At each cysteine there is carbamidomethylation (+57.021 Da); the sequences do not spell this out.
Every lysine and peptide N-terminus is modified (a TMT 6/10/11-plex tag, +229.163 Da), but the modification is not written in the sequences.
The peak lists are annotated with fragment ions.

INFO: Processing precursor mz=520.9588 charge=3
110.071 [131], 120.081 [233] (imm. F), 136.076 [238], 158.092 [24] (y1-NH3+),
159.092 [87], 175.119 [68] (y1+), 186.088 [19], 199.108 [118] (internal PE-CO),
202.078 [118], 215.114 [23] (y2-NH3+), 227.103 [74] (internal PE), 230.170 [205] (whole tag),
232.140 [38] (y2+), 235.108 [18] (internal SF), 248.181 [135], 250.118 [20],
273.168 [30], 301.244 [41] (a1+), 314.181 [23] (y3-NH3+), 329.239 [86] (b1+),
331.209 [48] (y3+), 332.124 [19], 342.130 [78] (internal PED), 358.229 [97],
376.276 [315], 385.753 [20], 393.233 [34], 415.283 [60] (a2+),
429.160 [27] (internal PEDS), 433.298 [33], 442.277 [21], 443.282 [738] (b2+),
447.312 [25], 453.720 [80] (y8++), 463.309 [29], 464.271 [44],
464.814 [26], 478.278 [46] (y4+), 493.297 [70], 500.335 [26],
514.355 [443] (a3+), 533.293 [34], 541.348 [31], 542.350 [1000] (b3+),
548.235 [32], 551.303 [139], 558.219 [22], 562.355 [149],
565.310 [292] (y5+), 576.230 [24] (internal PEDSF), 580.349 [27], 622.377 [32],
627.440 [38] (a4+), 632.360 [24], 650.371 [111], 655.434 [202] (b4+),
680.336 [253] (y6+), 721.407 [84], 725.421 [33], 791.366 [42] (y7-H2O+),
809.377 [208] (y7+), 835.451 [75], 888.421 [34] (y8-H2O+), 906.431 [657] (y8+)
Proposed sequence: VNVLPEDSFVGR, probability 0.99
Modified residues: only the fixed ones | Molecular formula: C67[13C]4H114N17[15N]O21 | Calculated mass: 1559.8510 Da | Mass error: +2.3 ppm | Intensity explained: 69% | Backbone bonds with an ion: 11 of 11 | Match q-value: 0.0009 | Measured neutral mass: 1559.855 Da | Order not fixed by the main ion series: none

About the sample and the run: Species: Chryseobacterium sp. P567. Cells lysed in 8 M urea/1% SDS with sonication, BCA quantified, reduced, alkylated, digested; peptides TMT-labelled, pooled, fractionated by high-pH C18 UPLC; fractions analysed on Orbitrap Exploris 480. Experimental condition: strain: WX1; material: cells; time: 24 h; medium: doxycycline degradation medium. Proteolysis: trypsin. The measurements used Orbitrap Exploris 480 as the mass spectrometer and HCD for fragmentation.